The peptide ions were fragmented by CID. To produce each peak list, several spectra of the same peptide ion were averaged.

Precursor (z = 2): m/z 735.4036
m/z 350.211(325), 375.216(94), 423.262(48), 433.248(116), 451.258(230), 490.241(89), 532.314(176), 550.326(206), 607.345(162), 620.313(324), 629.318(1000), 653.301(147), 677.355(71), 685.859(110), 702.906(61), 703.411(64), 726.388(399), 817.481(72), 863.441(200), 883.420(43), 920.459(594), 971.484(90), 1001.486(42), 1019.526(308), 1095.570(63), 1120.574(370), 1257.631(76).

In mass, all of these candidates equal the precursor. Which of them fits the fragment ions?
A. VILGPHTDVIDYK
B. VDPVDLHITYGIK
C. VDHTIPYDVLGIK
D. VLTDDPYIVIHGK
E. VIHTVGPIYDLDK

E, that is, VIHTVGPIYDLDK. Matched fragment ions of the b and y series: 3 for A, 1 for B, 1 for C, 3 for D and 16 for E.

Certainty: 0.99
Ion assignments: 629.318 [y11²⁺]; 920.459 [y8]; 726.388 [precursor-H2O²⁺]; 1120.574 [y10]; 350.211 [b3]; 620.313 [y11-H2O²⁺]; 1019.526 [y9]; 451.258 [b4]; 550.326 [b5]; 863.441 [y7]; 532.314 [b5-H2O]; 607.345 [b6]; 653.301 [y5]; 433.248 [b4-H2O]; 685.859 [y12²⁺]; 375.216 [y3]; 490.241 [y4]; 1257.631 [y11]; 817.481 [b8]; 677.355 [y12-NH3²⁺]; 1095.570 [b10]; 423.262 [a4]